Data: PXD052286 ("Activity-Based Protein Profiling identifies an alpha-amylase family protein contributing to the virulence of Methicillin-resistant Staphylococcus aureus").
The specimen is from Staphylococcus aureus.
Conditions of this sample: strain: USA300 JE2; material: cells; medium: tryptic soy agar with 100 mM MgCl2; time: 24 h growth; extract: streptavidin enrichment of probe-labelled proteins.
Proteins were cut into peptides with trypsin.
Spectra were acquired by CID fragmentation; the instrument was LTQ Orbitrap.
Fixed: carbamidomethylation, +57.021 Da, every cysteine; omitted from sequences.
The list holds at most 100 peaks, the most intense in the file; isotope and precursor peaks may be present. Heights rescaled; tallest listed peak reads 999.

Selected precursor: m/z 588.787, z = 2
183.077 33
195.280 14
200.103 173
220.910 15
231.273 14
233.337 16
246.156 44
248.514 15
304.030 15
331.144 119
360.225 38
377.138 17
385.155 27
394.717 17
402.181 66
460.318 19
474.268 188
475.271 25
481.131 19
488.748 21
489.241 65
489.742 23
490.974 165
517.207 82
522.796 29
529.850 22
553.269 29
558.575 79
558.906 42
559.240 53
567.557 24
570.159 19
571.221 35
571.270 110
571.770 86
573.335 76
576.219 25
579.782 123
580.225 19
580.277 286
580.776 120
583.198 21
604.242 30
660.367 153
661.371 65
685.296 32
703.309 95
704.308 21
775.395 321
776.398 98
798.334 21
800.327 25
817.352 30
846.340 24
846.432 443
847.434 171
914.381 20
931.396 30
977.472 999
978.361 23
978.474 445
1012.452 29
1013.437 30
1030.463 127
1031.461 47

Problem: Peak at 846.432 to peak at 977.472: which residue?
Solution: Taking the difference yields 131.040, in agreement with methionine (M), residue mass 131.040.

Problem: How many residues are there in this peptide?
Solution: 11 amino acid residues.

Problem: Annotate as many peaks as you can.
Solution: 183.077 b2-NH3; 200.103 b2; 331.144 b3; 360.225 y3; 385.155 b4-NH3; 402.181 b4; 474.268 y4; 475.271 y4 iso1; 489.241 y9(2+); 489.742 y9(2+) iso1; 517.207 b5; 553.269 y10(2+); 573.335 y5; 579.782 precursor-H2O(2+); 580.277 precursor-NH3(2+); 580.776 precursor-NH3(2+) iso1; 604.242 b6; 660.367 y6; 661.371 y6 iso1; 685.296 b7-H2O; 703.309 b7; 704.308 b7 iso1; 775.395 y7; 776.398 y7 iso1; 800.327 b8-NH3; 817.352 b8; 846.432 y8; 847.434 y8 iso1; 931.396 b9; 977.472 y9; 978.474 y9 iso1; 1012.452 b10-H2O; 1013.437 b10-NH3; 1030.463 b10; 1031.461 b10 iso1

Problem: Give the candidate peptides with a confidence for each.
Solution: AQMADSVNNVK (0.99)

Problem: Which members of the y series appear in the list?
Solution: y3, y4, y5, y6, y7, y8, y9 and y10.

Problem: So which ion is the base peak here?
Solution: m/z: 977.472 | Ion: y9 | Description: the last 9 residues (MADSVNNVK), charge 1+

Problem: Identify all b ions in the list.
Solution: b2, b3, b4, b5, b6, b7, b8, b9 and b10.